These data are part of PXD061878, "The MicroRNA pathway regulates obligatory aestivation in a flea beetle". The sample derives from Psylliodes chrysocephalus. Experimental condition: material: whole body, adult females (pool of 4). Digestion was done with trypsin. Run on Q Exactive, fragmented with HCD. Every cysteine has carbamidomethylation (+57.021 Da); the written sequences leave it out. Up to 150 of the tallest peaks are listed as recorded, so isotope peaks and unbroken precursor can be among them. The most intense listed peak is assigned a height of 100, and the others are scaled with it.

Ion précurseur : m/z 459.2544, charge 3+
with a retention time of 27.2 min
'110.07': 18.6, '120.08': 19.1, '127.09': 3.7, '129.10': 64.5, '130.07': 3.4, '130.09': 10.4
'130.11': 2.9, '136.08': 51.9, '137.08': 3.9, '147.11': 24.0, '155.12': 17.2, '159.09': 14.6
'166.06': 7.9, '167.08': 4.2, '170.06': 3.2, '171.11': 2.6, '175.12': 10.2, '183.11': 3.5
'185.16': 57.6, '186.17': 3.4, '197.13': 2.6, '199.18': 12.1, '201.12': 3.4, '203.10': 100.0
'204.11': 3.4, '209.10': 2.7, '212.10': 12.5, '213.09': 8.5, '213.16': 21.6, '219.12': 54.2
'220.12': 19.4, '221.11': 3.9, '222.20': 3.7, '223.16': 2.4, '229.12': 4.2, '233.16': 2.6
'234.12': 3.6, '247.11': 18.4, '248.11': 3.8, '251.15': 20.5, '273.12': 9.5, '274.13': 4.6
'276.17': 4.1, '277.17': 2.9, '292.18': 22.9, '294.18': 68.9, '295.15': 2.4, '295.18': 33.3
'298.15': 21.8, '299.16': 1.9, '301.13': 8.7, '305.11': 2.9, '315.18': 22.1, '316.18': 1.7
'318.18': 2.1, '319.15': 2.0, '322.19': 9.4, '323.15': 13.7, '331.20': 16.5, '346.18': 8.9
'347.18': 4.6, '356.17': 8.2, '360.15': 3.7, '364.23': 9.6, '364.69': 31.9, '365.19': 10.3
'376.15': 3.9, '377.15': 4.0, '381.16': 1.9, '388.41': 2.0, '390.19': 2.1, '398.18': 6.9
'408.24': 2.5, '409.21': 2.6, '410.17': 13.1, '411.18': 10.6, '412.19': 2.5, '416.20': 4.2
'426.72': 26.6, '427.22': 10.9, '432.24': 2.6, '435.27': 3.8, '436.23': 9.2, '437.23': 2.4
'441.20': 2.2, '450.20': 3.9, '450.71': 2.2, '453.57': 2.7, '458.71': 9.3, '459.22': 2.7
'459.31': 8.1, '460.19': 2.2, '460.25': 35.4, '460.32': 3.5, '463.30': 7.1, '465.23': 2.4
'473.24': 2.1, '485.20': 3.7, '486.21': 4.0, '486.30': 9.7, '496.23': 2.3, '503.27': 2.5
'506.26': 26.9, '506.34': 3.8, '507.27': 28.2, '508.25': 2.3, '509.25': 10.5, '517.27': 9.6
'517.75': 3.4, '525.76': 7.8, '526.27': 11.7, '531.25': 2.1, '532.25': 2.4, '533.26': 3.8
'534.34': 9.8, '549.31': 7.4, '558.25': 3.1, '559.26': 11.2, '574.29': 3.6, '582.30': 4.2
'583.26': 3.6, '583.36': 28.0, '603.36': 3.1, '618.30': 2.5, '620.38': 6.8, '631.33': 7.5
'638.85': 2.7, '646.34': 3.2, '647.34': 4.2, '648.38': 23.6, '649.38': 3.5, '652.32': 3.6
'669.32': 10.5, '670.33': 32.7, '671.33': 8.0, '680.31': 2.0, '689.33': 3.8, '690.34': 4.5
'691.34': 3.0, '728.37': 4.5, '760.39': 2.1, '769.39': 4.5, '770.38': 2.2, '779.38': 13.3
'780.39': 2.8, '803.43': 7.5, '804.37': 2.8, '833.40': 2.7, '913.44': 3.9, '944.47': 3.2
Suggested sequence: VLIHANPNWKPS (0.99)
Modifications: none; Chemical formula: C64H98N18O16; Theoretical neutral mass: 1374.7408 Da; Mass error: +0.4 ppm; Matched intensity: 28%; Bond coverage: 10 of 11; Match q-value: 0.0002; Source protein: Sorbitol dehydrogenase (PSYICH_LOCUS7448, A0A9P0CUC1); Position in protein: 347-358; Measured neutral mass: 1374.741 Da; Residues whose order the peaks leave open: P11-S12
Assigned peaks: 203.10 y2, 185.16 a2, 364.69 y6 2+, 648.38 b6, 213.16 b2, 110.07 imm. H, 331.20 y3, 159.09 imm. W, 323.15 int HAN, 365.19 y6 2+ isotope, 534.34 b5, 517.27 y4, 364.23 int LIH, 322.19 int IHA, 436.23 int IHAN, 356.17 y6-NH3 2+, 525.76 y9 2+, 631.33 y5, 463.30 b4, 398.18 int PNW, 620.38 a6, 728.37 y6, 582.30 y10 2+, 913.44 y8, 506.34 a5, 186.17 a2 isotope, 204.11 y2 isotope, 453.57 precursor-NH3 3+, 638.85 y11 2+, 316.18 b6-NH3 2+